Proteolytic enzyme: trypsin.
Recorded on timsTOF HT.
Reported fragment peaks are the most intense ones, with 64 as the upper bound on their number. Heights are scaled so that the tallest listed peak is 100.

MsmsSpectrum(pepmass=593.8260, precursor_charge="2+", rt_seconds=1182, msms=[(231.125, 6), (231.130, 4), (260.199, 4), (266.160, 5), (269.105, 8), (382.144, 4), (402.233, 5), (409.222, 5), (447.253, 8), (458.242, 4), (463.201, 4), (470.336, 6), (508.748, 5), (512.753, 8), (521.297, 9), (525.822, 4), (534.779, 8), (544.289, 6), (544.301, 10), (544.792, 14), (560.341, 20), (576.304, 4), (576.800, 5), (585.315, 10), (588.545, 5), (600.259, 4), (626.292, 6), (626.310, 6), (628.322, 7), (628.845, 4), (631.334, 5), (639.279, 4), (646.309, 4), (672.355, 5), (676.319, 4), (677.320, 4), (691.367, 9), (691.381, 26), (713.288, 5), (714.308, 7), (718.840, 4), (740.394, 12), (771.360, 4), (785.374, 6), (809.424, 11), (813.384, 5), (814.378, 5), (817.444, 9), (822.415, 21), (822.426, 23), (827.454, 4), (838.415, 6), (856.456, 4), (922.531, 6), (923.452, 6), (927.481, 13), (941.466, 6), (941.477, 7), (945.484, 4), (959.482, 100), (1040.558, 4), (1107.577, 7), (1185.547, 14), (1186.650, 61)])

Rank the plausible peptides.
VKHMMISNVK
Reliability: high

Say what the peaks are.
959.48 y(8), 1186.65 parent, 691.38 y(6), 822.43 y(7), 560.34 y(5), 740.39 b(6), 809.42 b(7)-H2O, 585.32 parent-NH3²⁺, 447.25 y(4), 544.29 y(9)²⁺, 941.47 b(8), 923.45 b(8)-H2O, 463.20 internal-MMIS, 1040.56 b(9)

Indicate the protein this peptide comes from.
Polyisoprenoid-binding protein (D1631_04965, A0A3M7TDI2), residues 18 to 27; it is shared, with other genes numbering 1.

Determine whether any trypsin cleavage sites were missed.
Total missed: 1 (after K2).